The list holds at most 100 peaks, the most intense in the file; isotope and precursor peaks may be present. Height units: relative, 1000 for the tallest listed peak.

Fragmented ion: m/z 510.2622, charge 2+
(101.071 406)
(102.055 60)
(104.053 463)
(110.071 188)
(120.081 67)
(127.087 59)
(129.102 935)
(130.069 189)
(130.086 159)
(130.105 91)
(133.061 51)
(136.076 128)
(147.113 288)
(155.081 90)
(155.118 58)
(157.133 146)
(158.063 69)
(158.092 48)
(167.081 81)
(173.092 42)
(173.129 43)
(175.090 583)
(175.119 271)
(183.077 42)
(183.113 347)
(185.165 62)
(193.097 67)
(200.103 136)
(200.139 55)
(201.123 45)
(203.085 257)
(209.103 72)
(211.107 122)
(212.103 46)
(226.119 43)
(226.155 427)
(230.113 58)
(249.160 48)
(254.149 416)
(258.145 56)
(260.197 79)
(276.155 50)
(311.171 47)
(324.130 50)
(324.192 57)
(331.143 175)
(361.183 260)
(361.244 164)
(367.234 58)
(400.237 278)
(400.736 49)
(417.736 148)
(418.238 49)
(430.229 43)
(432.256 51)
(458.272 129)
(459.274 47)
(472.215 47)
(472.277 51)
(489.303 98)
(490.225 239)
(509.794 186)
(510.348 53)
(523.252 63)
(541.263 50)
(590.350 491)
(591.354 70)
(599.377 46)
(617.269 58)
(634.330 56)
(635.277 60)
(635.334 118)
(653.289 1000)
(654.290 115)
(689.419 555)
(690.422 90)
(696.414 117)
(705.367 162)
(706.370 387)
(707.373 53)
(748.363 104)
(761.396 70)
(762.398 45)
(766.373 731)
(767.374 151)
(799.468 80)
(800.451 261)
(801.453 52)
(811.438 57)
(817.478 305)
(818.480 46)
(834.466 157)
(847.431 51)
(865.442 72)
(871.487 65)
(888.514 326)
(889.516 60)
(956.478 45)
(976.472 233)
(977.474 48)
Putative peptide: AT[Dehydrated]VIYEGER 0.80
Annotated peaks: 102.055 E immonium, 127.087 a2, 136.076 Y immonium, 155.081 b2, 158.092 y1-NH3, 175.119 y1, 226.155 a3, 254.149 b3, 361.183 y3, 367.234 b4, 472.215 y4-H2O, 490.225 y4, 635.277 y5-H2O, 653.289 y5, 654.290 y5 isotope, 748.363 y6-H2O, 766.373 y6, 767.374 y6 isotope, 847.431 y7-H2O, 865.442 y7

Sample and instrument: Enzyme: trypsin. The measurements were made on Q Exactive HF-X.